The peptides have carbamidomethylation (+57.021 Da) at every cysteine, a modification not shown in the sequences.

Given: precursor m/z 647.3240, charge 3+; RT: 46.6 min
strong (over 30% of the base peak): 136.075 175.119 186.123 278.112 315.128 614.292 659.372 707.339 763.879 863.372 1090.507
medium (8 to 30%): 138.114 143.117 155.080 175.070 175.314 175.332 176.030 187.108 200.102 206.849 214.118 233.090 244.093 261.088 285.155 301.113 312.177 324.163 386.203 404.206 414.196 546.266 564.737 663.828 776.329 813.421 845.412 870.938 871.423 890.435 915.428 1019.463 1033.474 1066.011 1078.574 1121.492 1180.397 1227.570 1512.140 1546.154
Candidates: {"AGADVISVHAEACPHLHR": "very high"}
Modified residues: only the fixed ones | Formula: C82H130N28O25S | Monoisotopic mass: 1938.9483 Da | Mass error: +1.0 ppm | Explained intensity: 43% | Cleavages seen: 11 of 17 | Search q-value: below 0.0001 | Precursor neutral mass: 1938.950 Da
Peak assignments: 175.119 y1, 312.177 y2, 659.372 y5, 890.435 y7, 1090.507 y9, 1227.570 y10, 614.292 y10^2, 663.828 y11^2, 707.339 y12^2, 763.879 y13^2, 813.421 y14^2, 870.938 y15^2, 200.102 b3, 315.128 b4, 414.196 b5, 386.203 a5, 244.093 int. GAD, 324.163 int. SVH

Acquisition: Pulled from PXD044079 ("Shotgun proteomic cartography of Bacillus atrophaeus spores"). Sample from Bacillus atrophaeus ATCC 9372. Proteins were cut into peptides with trypsin. The instrument in this experiment was Q Exactive HF.